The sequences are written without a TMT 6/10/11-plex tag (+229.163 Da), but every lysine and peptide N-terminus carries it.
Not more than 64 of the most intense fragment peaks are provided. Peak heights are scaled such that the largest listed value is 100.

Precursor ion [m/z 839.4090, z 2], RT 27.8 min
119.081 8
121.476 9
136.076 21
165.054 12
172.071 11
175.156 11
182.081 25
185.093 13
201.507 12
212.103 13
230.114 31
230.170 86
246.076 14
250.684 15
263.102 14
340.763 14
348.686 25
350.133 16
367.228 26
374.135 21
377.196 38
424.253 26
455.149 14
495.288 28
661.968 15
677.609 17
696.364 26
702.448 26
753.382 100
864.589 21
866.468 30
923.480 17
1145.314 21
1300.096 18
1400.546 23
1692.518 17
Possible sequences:
#1 HGASGGGIGNTTQEY	very strong, 99%
Mods: only the fixed ones
Molecular formula: C67[13C]4H109N20[15N]O26
Theoretical neutral mass: 1676.7957 Da
Matched intensity: 57%
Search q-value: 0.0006
Protein: Dehydrin (KIW84_011009, A0A9D4YMF5)
Organism: Pisum sativum
Peptide ends: one end was not made by the enzyme
Stretches of unproven order: S4-G6, N10-E14
Explained peaks:
119.081 8 unknown
121.476 9 unknown
136.076 21 imm. Y
165.054 12 unknown
172.071 11 int GN
175.156 11 unknown
182.081 25 y(1)
185.093 13 unknown
201.507 12 unknown
212.103 13 int TQ-H2O
230.114 31 int TQ
230.170 86 whole tag
246.076 14 unknown
250.684 15 unknown
263.102 14 unknown
340.763 14 unknown
348.686 25 unknown
350.133 16 unknown
367.228 26 b(1)
374.135 21 unknown
377.196 38 b(7)^2+
424.253 26 b(2)
455.149 14 unknown
495.288 28 b(3)
661.968 15 unknown
677.609 17 unknown
696.364 26 b(6)
702.448 26 unknown
753.382 100 b(7)
864.589 21 unknown
866.468 30 b(8)
923.480 17 b(9)
1145.314 21 unknown
1300.096 18 unknown
1400.546 23 unknown
1692.518 17 unknown

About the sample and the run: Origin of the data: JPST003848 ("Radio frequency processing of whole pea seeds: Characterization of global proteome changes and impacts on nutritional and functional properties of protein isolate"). Species sampled: Lathyrus oleraceus subsp. oleraceus. Digestion enzyme: trypsin. Instrument: Q Exactive; fragmentation: HCD.